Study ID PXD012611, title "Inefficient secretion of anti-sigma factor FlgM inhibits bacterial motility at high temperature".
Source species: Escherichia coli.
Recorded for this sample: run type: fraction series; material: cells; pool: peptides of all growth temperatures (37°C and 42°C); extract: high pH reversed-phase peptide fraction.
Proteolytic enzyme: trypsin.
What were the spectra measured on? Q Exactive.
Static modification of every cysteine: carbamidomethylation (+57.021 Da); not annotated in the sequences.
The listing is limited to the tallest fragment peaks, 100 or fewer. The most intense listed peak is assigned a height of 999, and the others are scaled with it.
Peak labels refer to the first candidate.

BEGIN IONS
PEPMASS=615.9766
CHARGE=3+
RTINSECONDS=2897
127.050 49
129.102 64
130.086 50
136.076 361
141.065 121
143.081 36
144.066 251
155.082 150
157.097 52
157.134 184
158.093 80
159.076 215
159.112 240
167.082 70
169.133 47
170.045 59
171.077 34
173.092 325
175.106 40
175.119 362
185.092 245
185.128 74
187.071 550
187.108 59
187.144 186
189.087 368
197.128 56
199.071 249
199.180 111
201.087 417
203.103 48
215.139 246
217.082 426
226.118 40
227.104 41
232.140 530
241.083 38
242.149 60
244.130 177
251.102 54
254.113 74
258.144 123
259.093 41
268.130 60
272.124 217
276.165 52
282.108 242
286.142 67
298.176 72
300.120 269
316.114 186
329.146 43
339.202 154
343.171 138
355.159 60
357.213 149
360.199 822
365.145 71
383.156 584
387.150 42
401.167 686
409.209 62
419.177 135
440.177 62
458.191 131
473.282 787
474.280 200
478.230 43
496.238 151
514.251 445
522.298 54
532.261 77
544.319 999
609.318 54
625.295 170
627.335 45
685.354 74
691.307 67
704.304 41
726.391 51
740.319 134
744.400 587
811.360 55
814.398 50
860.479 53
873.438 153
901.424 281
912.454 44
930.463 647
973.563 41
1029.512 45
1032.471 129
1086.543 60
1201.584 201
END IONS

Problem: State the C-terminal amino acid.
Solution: R = arginine.

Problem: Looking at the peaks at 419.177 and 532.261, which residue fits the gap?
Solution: The gap equals 113.084 and corresponds to leucine or isoleucine (L/I), which has a residue mass of 113.084.

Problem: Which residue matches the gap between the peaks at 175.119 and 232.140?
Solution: Observed 57.021, residue mass 57.021, matched to glycine (G).

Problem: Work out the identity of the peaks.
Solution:
129.102	GV-CO internal
143.081	AA internal
157.097	GV internal
157.134	AI-CO internal
158.093	y1-NH3
159.076	GE-CO internal
173.092	EA-CO internal
175.106	TT-CO internal
175.119	y1
185.092	TT-H2O internal
185.128	AI internal
187.071	GE internal
187.144	TI-CO internal
189.087	a2
197.128	TI-H2O internal
199.071	b2-H2O
201.087	EA internal
203.103	TT internal
215.139	TI internal
217.082	b2
232.140	y2
241.083	EE-H2O internal
242.149	IQ internal
259.093	EE internal
272.124	DGV internal
286.142	IDG internal
300.120	b3-H2O
316.114	GEE internal
329.146	DGVG internal
343.171	y3-NH3
360.199	y3
387.150	GEEA internal
401.167	b4-H2O
419.177	b4
473.282	y4
514.251	b5-H2O
532.261	b5
544.319	y5
627.335	b6-H2O
726.391	y7-H2O
744.400	y7
873.438	y8
912.454	y9-H2O
930.463	y9
1086.543	y11
1201.584	y12

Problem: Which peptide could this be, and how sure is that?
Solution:
1. DTTTIIDGVGEEAAIQGR - very high, 99%

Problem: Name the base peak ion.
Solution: m/z 544.319 is assigned as y5, that is, the last 5 residues (AIQGR), charge 1+.

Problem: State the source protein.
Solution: Chaperonin GroEL (groEL, P0A6F7), residues 328 to 345.

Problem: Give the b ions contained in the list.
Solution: b2, b4 and b5.

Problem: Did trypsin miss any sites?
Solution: Missed sites: 0.